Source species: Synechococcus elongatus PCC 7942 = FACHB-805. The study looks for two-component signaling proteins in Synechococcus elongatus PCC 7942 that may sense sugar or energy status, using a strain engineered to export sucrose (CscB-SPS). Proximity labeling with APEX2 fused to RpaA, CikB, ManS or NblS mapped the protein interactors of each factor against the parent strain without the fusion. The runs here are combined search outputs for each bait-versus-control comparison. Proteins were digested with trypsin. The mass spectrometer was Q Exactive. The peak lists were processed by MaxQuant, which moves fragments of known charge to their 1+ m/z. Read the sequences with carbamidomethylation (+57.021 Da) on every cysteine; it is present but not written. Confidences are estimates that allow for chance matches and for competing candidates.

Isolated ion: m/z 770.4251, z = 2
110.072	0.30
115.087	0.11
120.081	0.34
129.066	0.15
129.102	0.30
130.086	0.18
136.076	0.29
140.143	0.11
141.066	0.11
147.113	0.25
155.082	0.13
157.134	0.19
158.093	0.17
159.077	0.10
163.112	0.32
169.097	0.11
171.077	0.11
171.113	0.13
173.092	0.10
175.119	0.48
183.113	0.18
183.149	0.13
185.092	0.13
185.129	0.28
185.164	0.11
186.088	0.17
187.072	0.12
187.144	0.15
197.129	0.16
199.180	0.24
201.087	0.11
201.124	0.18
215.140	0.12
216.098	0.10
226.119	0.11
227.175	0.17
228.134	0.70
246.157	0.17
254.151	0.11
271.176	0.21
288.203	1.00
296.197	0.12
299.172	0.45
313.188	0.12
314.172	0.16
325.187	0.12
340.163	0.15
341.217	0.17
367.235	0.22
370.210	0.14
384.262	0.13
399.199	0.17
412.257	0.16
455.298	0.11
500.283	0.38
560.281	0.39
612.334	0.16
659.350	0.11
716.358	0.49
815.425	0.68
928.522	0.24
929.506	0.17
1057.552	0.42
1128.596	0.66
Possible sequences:
1. AGVALAEIVSEPDLR (confidence 0.99)
Modifications: none
Elemental formula: C67H114N18O23
Calculated mass: 1538.8304 Da
Explained intensity: 51%
Backbone bonds with an ion: 11 of 14
Order not shown by the fragments: A1-G2, S10-E11, P12-D13
Interpreted peaks: 129.066 is b(2), 157.134 is int AL-CO, 158.093 is y(1)-NH3, 171.113 is int VA, 173.092 is int AE-CO, 175.119 is y(1), 185.129 is int AL, 201.087 is int AE, 228.134 is b(3), 271.176 is y(2)-NH3, 288.203 is y(2), 299.172 is b(4), 314.172 is int LAE, 341.217 is int GVAL, 384.262 is a(5), 412.257 is b(5), 500.283 is y(4), 612.334 is b(7), 716.358 is y(6), 815.425 is y(7), 1057.552 is y(9), 1128.596 is y(10)